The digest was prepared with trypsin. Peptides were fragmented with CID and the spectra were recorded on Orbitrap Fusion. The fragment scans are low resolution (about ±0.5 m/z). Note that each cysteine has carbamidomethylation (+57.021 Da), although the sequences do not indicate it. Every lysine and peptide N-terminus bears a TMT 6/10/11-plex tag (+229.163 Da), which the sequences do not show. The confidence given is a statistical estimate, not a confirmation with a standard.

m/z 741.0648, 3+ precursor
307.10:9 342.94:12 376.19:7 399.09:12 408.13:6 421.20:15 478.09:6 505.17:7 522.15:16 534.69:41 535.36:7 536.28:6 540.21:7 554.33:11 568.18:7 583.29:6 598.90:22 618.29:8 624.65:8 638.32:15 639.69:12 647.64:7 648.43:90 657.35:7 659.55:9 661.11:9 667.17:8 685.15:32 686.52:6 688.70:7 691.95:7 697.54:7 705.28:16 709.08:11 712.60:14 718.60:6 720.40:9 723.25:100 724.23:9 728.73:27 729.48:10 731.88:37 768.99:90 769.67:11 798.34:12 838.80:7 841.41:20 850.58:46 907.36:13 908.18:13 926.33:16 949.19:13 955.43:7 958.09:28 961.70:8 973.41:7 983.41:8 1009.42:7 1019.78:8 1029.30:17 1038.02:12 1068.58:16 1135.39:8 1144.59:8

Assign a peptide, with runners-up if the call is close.
SVLQAINLQVQIYNTCQ, 0.99

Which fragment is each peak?
* 307.10 = y2
* 408.13 = y3
* 505.17 = y4-17
* 522.15 = y4
* 534.69 = b8^2
* 568.18 = y9-18^2
* 598.90 = b9^2
* 648.43 = b10^2
* 657.35 = b4
* 667.17 = y5-18
* 685.15 = y5
* 712.60 = b11^2
* 768.99 = b12^2
* 798.34 = y6
* 841.41 = b6 or b13-18^2
* 850.58 = b13^2
* 907.36 = b14^2
* 926.33 = y7
* 949.19 = b15-18^2
* 955.43 = b7
* 958.09 = b15^2
* 1038.02 = b16^2
* 1068.58 = b8

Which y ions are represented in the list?
y2, y3, y4, y5, y6 and y7.

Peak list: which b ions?
b4, b7, b8, b9, b10, b11, b12, b13, b14, b15 and b16.